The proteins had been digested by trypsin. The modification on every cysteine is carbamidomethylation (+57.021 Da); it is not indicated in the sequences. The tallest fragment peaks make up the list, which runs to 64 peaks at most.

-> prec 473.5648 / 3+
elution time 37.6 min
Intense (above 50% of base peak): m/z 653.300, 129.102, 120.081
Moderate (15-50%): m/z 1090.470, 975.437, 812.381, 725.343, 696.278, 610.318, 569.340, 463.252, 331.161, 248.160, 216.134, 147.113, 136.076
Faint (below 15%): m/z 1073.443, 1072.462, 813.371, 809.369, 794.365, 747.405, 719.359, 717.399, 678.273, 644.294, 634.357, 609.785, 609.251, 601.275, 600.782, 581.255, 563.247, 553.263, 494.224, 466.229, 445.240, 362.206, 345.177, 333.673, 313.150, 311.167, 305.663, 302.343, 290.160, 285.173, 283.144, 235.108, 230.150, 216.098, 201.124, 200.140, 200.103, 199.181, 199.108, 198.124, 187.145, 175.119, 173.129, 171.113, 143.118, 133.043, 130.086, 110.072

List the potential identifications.
- ISKDYSDFTNTK: 99%

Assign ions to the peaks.
- y1+, 147.113
- y2+, 248.160
- y3+, 362.206
- y4+, 463.252
- y5+, 610.318
- y5++, 305.663
- y6+, 725.343
- y7+, 812.381
- y8+, 975.437
- y9+, 1090.470
- y10++, 609.785
- y11++, 653.300
- b2+, 201.124
- b7+, 809.369
- y1-H2O+, 129.102
- y1-NH3+, 130.086
- y2-H2O+, 230.150
- y3-NH3+, 345.177
- y4-H2O+, 445.240
- y7-H2O+, 794.365
- y9-H2O+, 1072.462
- y9-NH3+, 1073.443
- y10-H2O++, 600.782
- y10-NH3++, 601.275
- y11-H2O++, 644.294
- a2+, 173.129
- SK-H2O internal, 198.124
- TN internal, 216.098
- SK internal, 216.134
- SKD-H2O internal, 313.150
- SKD internal, 331.161
- SKDY internal, 494.224
- imm. F, 120.081
- imm. Y, 136.076

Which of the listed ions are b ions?
b2 and b7.

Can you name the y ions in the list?
y1, y2, y3, y4, y5, y6, y7, y8, y9, y10 and y11.

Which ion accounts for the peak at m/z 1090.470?
m/z 1090.470 corresponds to y9+, i.e. the last 9 residues (DYSDFTNTK), charge 1+.

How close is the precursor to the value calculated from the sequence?
The expected m/z is 473.5648, making the error 0.0 ppm.